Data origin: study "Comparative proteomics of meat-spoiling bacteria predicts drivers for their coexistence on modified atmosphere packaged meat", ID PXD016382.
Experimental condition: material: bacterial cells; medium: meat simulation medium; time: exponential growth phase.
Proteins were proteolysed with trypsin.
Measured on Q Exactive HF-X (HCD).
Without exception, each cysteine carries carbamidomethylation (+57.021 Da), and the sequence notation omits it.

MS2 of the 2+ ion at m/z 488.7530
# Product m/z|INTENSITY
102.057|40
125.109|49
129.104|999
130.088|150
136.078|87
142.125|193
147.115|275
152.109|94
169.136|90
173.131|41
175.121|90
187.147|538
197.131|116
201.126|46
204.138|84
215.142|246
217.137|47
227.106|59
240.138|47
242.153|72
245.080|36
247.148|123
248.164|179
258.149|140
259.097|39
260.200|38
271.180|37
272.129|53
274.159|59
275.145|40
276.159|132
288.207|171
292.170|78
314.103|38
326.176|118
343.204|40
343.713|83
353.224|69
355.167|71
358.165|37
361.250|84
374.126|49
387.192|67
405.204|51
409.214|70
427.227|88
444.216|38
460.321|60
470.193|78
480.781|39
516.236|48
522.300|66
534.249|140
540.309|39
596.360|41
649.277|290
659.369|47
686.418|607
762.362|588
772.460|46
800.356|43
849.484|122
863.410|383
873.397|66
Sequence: LTLDEEEK
Certainty: 0.99
Could also be: n/a
Modified residues: none | Elemental formula: C41H69N9O18 | Calculated mass: 975.4761 Da | Precursor error: +15.7 ppm | Matched intensity: 53% | Bond coverage: 7 of 7 | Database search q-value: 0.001 | From protein: Formamidopyrimidine-DNA glycosylase (mutM, A0A1D2JZZ8) | Protein positions: 82-89 | Organism: Brochothrix thermosphacta | Neutral mass: 975.491 Da | Stretches of unproven order: none
Fragment annotation: 102.057 -> imm E; 129.104 -> y1-H2O; 130.088 -> y1-NH3; 147.115 -> y1; 187.147 -> a2; 197.131 -> b2-H2O; 215.142 -> b2; 258.149 -> y2-H2O; 276.159 -> y2; 358.165 -> internal-LDE; 374.126 -> internal-DEE; 387.192 -> y3-H2O; 405.204 -> y3; 516.236 -> y4-H2O; 534.249 -> y4; 649.277 -> y5; 762.362 -> y6; 863.410 -> y7
Another precursor seems to contribute: KYPEVTIK, 2+, precursor 489.29. Ions: 260.200 -> y2; 292.170 -> b2; 361.250 -> y3; 460.321 -> y4; 686.418 -> y6; 849.484 -> y7